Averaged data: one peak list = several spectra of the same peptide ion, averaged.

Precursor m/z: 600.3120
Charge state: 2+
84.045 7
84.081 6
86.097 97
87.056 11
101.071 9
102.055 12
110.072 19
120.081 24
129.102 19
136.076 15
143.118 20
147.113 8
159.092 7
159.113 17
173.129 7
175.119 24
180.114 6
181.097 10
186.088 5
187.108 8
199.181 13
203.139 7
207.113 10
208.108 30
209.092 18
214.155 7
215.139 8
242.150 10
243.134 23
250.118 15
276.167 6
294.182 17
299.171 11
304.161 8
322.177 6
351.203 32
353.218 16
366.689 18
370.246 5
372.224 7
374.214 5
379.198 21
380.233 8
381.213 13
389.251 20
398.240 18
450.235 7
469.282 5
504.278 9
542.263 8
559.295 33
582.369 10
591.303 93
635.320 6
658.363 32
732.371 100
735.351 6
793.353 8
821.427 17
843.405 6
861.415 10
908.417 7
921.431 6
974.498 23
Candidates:
1) Q[Gln->pyro-Glu]PGLYVGQQAR: very likely
Modified residues: cyclisation to pyroglutamate on Q1; Calculated mass: 1198.6095 Da; Share of listed intensity explained: 42%; Cleavages seen: 6 of 10; Protein match: Outer membrane protein Slp (slp, P37194)
What each peak is: 84.045 -> a1, 86.097 -> imm(L/I), 101.071 -> imm(Q), 136.076 -> imm(Y), 175.119 -> y1, 181.097 -> a2, 209.092 -> b2, 351.203 -> a4, 374.214 -> y3, 379.198 -> b4, 542.263 -> b5, 559.295 -> y5, 591.303 -> prec-H2O++, 658.363 -> y6, 821.427 -> y7, 974.498 -> y9-NH3
Likely co-fragmented peptide: QPLEPMDITR [z=2] - 276.167 -> y2, 389.251 -> y3, 504.278 -> y4, 635.320 -> y5, 732.371 -> y6, 861.415 -> y7

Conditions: The analysed material came from Escherichia coli. Peptides were fragmented with HCD.